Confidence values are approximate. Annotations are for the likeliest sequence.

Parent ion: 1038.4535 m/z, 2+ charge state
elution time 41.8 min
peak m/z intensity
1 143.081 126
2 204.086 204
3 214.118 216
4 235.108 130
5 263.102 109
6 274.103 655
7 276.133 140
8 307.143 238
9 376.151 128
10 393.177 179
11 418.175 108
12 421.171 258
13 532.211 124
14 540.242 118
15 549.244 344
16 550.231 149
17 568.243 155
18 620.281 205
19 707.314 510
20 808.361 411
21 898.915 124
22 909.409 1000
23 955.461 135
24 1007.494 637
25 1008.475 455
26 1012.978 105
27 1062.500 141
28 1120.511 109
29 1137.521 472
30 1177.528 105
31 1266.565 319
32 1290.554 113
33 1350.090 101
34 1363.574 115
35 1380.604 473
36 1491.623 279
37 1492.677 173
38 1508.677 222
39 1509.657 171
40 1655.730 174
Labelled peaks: [(307.143, "y2+"), (549.244, "y4+"), (620.281, "y5+"), (707.314, "y6+"), (808.361, "y7+"), (909.409, "y8+"), (1008.475, "y9+"), (1137.521, "y10+"), (1266.565, "y11+"), (1380.604, "y12+"), (1508.677, "y13+"), (1655.730, "y14+"), (274.103, "b3+"), (421.171, "b4+"), (568.243, "b5+"), (418.175, "y3-NH3+"), (1363.574, "y12-NH3+"), (550.231, "b5-H2O+"), (1509.657, "b14-H2O+"), (393.177, "a4+"), (540.242, "a5+"), (235.108, "int DF-CO"), (263.102, "int DF"), (276.133, "int FQ")]
Call: SADFFQNEEVTTSANQC(+57.02)K (0.99)
Chemical formula: C86H130N24O34S
Share of listed intensity explained: 72%

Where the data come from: Protease for the digest: trypsin. Acquisition instrument: Q Exactive HF.